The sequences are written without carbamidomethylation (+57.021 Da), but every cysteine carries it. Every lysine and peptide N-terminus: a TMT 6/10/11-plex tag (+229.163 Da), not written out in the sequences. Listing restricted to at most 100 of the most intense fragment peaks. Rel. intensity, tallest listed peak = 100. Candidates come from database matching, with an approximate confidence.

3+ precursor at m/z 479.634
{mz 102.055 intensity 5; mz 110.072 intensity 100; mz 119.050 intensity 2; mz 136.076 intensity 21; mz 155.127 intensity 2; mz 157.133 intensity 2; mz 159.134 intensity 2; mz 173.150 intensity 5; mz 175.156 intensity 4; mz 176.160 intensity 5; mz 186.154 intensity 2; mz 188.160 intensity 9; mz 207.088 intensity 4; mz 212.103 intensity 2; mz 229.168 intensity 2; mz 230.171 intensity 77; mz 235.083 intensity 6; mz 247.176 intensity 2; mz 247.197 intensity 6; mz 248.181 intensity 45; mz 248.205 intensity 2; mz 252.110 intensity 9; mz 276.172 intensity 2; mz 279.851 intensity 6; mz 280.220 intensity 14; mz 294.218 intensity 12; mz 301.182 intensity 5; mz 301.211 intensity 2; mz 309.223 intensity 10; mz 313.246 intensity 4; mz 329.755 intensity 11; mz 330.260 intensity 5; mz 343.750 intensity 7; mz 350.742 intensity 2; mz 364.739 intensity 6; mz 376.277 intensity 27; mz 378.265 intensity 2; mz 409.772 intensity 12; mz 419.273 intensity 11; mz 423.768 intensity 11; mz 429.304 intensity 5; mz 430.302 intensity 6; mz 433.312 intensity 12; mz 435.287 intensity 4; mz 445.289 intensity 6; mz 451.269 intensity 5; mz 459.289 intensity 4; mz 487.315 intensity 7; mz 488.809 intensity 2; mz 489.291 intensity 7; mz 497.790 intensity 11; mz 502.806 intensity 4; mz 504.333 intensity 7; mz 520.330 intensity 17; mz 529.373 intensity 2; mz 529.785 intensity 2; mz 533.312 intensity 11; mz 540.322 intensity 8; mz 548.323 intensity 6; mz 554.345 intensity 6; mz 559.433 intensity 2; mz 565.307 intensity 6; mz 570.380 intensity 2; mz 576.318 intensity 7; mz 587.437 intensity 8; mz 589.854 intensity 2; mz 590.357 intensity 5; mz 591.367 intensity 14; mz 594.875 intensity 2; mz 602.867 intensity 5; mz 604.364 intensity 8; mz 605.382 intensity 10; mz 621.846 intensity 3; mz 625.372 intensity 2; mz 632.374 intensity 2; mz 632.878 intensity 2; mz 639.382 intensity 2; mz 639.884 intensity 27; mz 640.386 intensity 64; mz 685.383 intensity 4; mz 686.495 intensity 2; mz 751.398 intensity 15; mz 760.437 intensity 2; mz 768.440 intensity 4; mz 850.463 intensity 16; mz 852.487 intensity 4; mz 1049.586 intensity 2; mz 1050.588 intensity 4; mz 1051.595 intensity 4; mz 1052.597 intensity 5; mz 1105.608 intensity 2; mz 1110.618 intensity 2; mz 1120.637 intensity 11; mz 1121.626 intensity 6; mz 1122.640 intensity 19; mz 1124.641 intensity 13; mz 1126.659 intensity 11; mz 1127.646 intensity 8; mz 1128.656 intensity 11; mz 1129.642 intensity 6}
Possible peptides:
#1 KVCASGK, almost certain
Elemental formula: C54[13C]12H116N13[15N]3O16S
Share of listed intensity explained: 24%
Bond coverage: 6 of 6
Organism: Homo sapiens
Residues the ladder does not order: none
Annotated peaks: intact tag 230.171; b1 2+ 294.218; b2 2+ 343.750; y1 376.277; b3 2+ 423.768; b4 2+ 459.289; b5 2+ 502.806; y3 520.330; a1 559.433; b1 587.437; y4 591.367; b2 686.495; y5 751.398; y6 850.463

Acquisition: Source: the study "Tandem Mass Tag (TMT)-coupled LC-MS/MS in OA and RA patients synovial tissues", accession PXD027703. Species: Homo sapiens. Protein cleavage by trypsin. The instrument was Q Exactive, and the fragmentation method was HCD.